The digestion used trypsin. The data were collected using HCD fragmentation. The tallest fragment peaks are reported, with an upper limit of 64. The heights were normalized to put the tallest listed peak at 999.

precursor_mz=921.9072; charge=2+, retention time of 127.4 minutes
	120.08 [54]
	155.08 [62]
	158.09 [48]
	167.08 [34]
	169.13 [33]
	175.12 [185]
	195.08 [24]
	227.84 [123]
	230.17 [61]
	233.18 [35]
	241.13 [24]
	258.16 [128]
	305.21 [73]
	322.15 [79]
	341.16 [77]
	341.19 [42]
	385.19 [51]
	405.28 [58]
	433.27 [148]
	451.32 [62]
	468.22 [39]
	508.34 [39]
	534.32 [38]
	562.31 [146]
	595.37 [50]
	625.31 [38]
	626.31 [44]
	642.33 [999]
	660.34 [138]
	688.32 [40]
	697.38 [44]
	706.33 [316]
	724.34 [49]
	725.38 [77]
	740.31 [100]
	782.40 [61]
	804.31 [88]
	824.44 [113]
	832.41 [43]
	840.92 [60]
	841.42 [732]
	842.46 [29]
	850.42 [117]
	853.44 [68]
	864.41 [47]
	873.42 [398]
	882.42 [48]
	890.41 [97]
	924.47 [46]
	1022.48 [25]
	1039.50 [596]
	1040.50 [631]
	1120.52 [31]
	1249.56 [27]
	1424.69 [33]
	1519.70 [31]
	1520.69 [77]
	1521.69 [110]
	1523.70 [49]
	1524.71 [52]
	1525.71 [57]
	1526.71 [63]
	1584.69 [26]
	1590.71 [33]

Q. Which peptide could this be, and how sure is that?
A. (+304.21)-QEYGAADPGFT(+79.97)M(+15.99)R
ID confidence: secure

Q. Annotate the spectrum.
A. 175.12 y1 | 322.15 y2 | 804.31 y6 | 433.27 b1 | 562.31 b2 | 725.38 b3 | 782.40 b4 | 853.44 b5 | 924.47 b6 | 1039.50 b7 | 158.09 y1-NH3 | 258.16 y2-CH4SO | 706.33 y6-H3PO4 | 740.31 y6-CH4SO | 405.28 a1 | 534.32 a2 | 697.38 a3 | 120.08 imm F | 305.21 whole tag | 1040.50 b7 iso1

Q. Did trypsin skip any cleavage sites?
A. Count: 0.

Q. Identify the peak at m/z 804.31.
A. m/z 804.31 is y6: the last 6 residues (PGFTMR), charge 1+.

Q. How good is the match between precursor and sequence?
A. Theoretical m/z 921.9063; mass error +1.0 ppm.

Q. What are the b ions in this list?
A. b1, b2, b3, b4, b5, b6 and b7.